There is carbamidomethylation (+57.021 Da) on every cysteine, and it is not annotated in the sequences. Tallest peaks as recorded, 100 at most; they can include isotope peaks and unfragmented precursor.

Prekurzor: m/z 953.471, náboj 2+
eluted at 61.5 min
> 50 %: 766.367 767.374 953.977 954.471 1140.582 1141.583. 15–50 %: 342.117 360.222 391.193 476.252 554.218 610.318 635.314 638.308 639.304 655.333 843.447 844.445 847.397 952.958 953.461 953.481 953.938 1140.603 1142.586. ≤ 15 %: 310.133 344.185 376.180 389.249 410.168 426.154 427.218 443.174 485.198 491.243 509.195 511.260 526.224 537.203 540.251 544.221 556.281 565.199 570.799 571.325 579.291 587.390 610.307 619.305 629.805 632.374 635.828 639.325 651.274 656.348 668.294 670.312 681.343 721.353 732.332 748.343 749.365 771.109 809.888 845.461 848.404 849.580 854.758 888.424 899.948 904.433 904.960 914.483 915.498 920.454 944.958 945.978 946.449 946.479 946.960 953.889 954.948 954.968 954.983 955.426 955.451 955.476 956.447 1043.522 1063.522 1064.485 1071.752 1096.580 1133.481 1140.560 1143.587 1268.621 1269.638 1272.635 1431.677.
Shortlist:
#1 VLFDYQPEAPDELTLR	0.99
Modified residues: none
Molecular formula: C87H132N20O28
Explained intensity: 34%
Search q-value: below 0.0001
Stretches of unproven order: V1-L2, P10-L13, T14-R16
Ion assignments:
* 389.249 = y3
* 843.447 = y7
* 914.483 = y8
* 1043.522 = y9
* 1140.582 = y10
* 570.799 = y10++
* 1268.621 = y11
* 1431.677 = y12
* 847.397 = y14++
* 360.222 = b3
* 638.308 = b5
* 766.367 = b6
* 610.318 = a5
* 944.958 = precursor-NH3++
* 376.180 = internal-LFD
* 554.218 = internal-FDYQ
* 767.374 = b6 13C
* 844.445 = y7 13C
* 1141.583 = y10 13C
* 1142.586 = y10 13C2
* 1143.587 = y10 13C3

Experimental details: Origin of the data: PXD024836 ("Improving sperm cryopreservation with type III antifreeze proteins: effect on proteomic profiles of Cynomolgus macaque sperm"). Conditions of this sample: organism: Macaca fascicularis; material: sperm. The peptides come from proteins digested with trypsin. Note that the instrument was timsTOF Pro.